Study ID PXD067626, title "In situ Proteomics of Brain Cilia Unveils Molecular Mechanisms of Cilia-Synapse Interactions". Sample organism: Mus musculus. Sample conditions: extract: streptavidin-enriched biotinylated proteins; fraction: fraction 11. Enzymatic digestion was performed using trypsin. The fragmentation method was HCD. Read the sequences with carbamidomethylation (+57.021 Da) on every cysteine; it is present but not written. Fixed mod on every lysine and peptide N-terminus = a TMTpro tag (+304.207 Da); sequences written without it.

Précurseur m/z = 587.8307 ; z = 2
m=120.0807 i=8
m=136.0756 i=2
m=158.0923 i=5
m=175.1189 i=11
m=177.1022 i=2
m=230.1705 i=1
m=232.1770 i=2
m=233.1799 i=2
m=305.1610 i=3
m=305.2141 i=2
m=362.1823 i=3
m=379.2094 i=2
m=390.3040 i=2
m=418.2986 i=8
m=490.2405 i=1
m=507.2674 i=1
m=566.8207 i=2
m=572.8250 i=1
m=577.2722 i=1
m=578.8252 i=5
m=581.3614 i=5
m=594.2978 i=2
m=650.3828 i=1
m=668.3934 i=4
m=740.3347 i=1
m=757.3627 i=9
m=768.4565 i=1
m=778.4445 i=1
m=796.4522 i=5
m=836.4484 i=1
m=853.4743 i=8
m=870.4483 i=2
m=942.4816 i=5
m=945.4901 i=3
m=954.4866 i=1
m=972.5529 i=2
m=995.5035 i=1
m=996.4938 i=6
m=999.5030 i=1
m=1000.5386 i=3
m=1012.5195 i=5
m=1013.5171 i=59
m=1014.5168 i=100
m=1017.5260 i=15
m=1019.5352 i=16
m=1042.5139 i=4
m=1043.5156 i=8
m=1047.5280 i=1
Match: LYSQGFR, 99%
PTMs: only the fixed ones
Elemental formula: C48[13C]7H84N12[15N]2O14
Mass error: +0.1 ppm
Intensity explained: 29%
Backbone bonds with an ion: 6 of 6
From protein: Cytoplasmic dynein 1 heavy chain 1 (Dync1h1, Q9JHU4)
Organism: Mus musculus
Specificity: one end was not made by the enzyme
Order not shown by the fragments: none
Peak identities: 175.1189 = y1 | 379.2094 = y3 | 507.2674 = y4 | 594.2978 = y5 | 757.3627 = y6 | 418.2986 = b1 | 581.3614 = b2 | 668.3934 = b3 | 796.4522 = b4 | 853.4743 = b5 | 1000.5386 = b6 | 158.0923 = y1-17 | 305.1610 = y2-17 | 362.1823 = y3-17 | 490.2405 = y4-17 | 577.2722 = y5-17 | 740.3347 = y6-17 | 650.3828 = b3-18 | 778.4445 = b4-18 | 836.4484 = b5-17 | 390.3040 = a1 | 768.4565 = a4 | 972.5529 = a6 | 578.8252 = p-18^2 | 120.0807 = F immonium | 136.0756 = Y immonium | 305.2141 = tag ion